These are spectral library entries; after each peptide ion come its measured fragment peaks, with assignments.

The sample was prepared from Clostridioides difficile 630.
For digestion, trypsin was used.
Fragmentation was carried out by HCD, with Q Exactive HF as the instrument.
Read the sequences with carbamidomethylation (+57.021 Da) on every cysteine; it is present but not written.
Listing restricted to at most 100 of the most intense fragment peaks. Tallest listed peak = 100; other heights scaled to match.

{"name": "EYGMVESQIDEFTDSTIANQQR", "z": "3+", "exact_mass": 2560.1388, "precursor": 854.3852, "mz_array": [101.071, 102.056, 120.081, 129.103, 136.076, 175.119, 183.113, 187.146, 189.087, 200.140, 216.098, 217.082, 228.135, 229.118, 231.114, 245.077, 247.107, 249.123, 265.118, 272.172, 275.102, 286.103, 293.113, 303.177, 304.119, 305.971, 309.120, 327.135, 332.124, 346.142, 350.132, 358.165, 364.151, 369.142, 387.166, 396.200, 405.176, 417.180, 431.238, 444.211, 451.232, 463.165, 475.179, 481.176, 516.216, 528.254, 534.234, 535.229, 545.279, 555.244, 562.235, 564.311, 565.329, 568.332, 573.255, 580.245, 599.293, 616.317, 677.393, 678.404, 683.359, 685.280, 691.276, 702.298, 709.290, 712.375, 729.400, 740.869, 778.310, 797.417, 806.438, 830.451, 845.436, 845.921, 881.458, 896.372, 900.467, 917.483, 924.378, 934.538, 935.539, 1015.480, 1019.464, 1032.508, 1037.461, 1048.613, 1098.536, 1133.557, 1134.585, 1135.649, 1152.493, 1250.671, 1280.620, 1281.564, 1365.711, 1463.726, 1480.745, 1525.699, 1767.471, 2144.811], "intensity_array": [4, 2, 48, 3, 9, 23, 3, 3, 3, 37, 4, 9, 9, 10, 3, 12, 4, 4, 14, 4, 15, 4, 4, 13, 2, 8, 4, 6, 9, 3, 14, 3, 2, 2, 23, 3, 2, 3, 10, 4, 3, 17, 3, 7, 2, 4, 4, 3, 47, 2, 13, 3, 2, 2, 2, 8, 8, 100, 3, 4, 3, 3, 3, 2, 4, 4, 50, 18, 2, 4, 10, 27, 3, 12, 4, 2, 3, 26, 9, 11, 16, 3, 4, 29, 3, 3, 3, 19, 9, 11, 7, 4, 8, 10, 4, 3, 25, 2, 2, 2], "annotation": ["Q immonium", "a1", "F immonium", "", "Y immonium", "y1", "", "", "internal-ST", "", "internal-SQ", "internal-ES", "", "internal-VE", "internal-FT-H2O", "internal-DE", "", "internal-FT", "a2", "", "b2-H2O", "", "b2", "y2", "", "", "", "", "b3-H2O", "internal-FTD-H2O", "b3", "", "internal-FTD", "", "", "", "", "internal-GMVE", "y3", "internal-VESQ", "", "b4-H2O", "", "b4", "", "y4-NH3", "", "", "y4", "", "b5-H2O", "", "", "", "", "b5", "y5-NH3", "y5", "", "", "", "", "b6-H2O", "", "b6", "y6-NH3", "y6", "", "b7-H2O", "", "", "y7", "", "", "", "", "", "y8", "b8", "", "", "y9-NH3", "b9-H2O", "y9", "b9", "", "", "y10", "", "", "b10", "", "y11", "", "", "", "", "", "", ""]}
How sure: 0.99